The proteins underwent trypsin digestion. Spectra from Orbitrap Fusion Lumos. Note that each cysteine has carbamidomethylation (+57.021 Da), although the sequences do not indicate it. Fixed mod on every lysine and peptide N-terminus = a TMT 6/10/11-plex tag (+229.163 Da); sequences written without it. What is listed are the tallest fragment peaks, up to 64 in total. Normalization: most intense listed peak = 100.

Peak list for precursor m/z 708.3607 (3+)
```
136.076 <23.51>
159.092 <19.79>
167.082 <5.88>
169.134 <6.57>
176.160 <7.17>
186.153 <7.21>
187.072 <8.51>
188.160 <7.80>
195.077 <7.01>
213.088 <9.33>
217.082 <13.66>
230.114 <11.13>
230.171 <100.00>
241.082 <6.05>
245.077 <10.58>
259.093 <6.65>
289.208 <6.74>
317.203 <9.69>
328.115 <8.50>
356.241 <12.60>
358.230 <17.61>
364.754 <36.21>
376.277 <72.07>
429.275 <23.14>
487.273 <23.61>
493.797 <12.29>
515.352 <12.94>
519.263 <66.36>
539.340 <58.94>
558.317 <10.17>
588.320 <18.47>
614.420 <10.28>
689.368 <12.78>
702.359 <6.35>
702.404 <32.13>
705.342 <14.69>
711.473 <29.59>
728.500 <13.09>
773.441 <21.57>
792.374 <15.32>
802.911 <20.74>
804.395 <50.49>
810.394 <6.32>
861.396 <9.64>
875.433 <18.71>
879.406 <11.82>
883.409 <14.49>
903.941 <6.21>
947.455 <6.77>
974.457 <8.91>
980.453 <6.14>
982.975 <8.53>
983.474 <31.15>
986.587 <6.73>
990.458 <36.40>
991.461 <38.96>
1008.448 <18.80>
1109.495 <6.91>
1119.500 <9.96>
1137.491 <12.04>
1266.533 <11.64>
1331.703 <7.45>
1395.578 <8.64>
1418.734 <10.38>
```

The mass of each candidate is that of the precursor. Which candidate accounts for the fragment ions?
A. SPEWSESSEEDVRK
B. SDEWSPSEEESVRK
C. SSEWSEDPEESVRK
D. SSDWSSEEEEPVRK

The peptide is SSDWSSEEEEPVRK (D).

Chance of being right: 99%
Assignments: 230.171 (tag ion) | 376.277 (y1) | 519.263 (b3) | 364.754 (y4++) | 711.473 (y4-NH3) | 429.275 (y5++) | 802.911 (y11++) | 159.092 (imm W) | 1008.448 (b7) | 792.374 (b5) | 705.342 (b4) | 217.082 (internal SE) | 728.500 (y4) | 515.352 (y2-NH3) | 356.241 (y4-NH3++) | 493.797 (y6++) | 1137.491 (b8) | 879.406 (b6) | 1266.533 (b9) | 1418.734 (y10) | 614.420 (y3-NH3) | 558.317 (y7++) | 317.203 (b1) | 861.396 (b6-H2O) | 1395.578 (b10) | 1331.703 (y9) | 1109.495 (a8) | 289.208 (a1) | 986.587 (y6) | 259.093 (internal EE) | 702.359 (precursor-H2O+++) | 903.941 (y13++) | 980.453 (a7) | 241.082 (internal EE-H2O)
Probable co-eluting peptide: QETTDADETQAYYK (3+), giving 487.273 (b2) | 539.340 (y2) | 588.320 (b3) | 689.368 (b4) | 702.404 (y3) | 773.441 (y4) | 804.395 (b5) | 875.433 (b6) | 990.458 (b7) | 1119.500 (b8)